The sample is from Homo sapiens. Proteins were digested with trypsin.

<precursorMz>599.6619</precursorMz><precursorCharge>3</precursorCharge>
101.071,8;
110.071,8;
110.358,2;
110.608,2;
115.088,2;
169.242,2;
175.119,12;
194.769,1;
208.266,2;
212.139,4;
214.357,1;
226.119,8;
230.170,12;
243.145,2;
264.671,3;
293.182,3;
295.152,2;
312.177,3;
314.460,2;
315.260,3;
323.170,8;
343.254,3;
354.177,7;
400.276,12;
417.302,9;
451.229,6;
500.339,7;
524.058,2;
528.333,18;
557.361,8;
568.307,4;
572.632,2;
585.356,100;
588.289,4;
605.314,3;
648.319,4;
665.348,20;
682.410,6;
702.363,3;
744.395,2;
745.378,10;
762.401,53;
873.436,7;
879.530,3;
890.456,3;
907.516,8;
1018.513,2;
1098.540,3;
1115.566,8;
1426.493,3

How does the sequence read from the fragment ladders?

The 3+ precursor at m/z 599.6619 corresponds to a neutral mass of 1795.964 Da.

The y series is read from the C-terminus and starts from water plus a proton (19.018):
y1 175.119: +156.101 = R
y2 312.177: +137.058 = H
y? 665.348: +353.171 = an unresolved gap
y? 762.401: +97.053 = P
y? 890.456: +128.055 = Q
y? 1018.513: +128.057 = Q
y? 1115.566: +97.053 = P
How far from the last y ion to MH+? 681.41 = an unresolved gap

The b ladder begins at 1.007 (a proton) and is read from the N-terminus:
b1 343.254: +342.247 = L/I with the terminal +229.16
b2 400.276: +57.022 = G
b3 528.333: +128.057 = Q
b4 585.356: +57.023 = G
b5 682.410: +97.054 = P
b7 907.516: +225.106 = a mass that would fit P + Q

These singly charged ions give only part of the sequence: (tmt)-LGQGPPQQP{353.171}HR. I and L are not distinguished.

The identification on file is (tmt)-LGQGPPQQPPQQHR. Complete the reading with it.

Gap 353.171 -> PQQ (353.170)
Calculated mass 1795.964 Da; observed 1795.964 Da.

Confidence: secure
Peak assignments:
- 101.07: Imm-Q
- 110.07: Imm-H
- 175.12: y1+
- 226.12: internal-PQ
- 230.17: intact tag
- 295.15: y2-NH3+
- 312.18: y2+
- 315.26: a1+
- 323.17: internal-PPQ
- 343.25: b1+
- 354.18: internal-PQQ
- 400.28: b2+
- 451.23: internal-PPQQ
- 500.34: a3+
- 528.33: b3+
- 557.36: a4+
- 585.36: b4+
- 588.29: internal-PPQQH
- 648.32: y5-NH3+
- 665.35: y5+
- 682.41: b5+
- 745.38: y6-NH3+
- 762.40: y6+
- 873.44: y7-NH3+
- 890.46: y7+
- 907.52: b7+
- 1018.51: y8+
- 1098.54: y9-NH3+
- 1115.57: y9+